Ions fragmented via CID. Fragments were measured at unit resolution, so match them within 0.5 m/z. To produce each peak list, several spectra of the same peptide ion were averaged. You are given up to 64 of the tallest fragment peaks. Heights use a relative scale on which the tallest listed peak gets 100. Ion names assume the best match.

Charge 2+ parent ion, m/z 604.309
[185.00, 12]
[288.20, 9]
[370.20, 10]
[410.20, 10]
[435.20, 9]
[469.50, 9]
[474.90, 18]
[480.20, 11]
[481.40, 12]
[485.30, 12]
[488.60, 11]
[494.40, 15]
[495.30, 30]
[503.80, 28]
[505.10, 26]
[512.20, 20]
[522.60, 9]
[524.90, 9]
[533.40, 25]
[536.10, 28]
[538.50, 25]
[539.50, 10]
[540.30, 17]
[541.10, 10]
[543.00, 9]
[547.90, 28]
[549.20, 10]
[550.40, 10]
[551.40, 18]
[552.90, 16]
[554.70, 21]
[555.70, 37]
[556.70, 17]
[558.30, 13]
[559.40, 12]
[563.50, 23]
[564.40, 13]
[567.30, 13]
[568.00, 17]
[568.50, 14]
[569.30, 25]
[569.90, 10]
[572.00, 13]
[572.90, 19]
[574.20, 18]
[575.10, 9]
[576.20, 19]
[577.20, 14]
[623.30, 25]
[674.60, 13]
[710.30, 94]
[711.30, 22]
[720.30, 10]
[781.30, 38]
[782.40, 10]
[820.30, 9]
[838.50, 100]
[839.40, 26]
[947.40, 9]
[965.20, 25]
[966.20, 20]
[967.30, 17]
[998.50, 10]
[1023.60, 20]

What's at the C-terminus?
R = arginine.

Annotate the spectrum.
b2 = 185.00, y2 = 288.20, b4 = 370.20, b5-NH3 = 410.20, y3 = 435.20, b6-H2O = 480.20, y4 = 536.10, y11(2+) = 547.90, b7-H2O = 567.30, y5 = 623.30, y6 = 710.30, y6 isotope = 711.30, y7 = 781.30, y7 isotope = 782.40, y8 = 838.50, y8 isotope = 839.40, y10 = 1023.60

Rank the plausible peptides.
1. LAGQGASSTM(ox)LR [confident, 99%]

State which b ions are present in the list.
b2 and b4.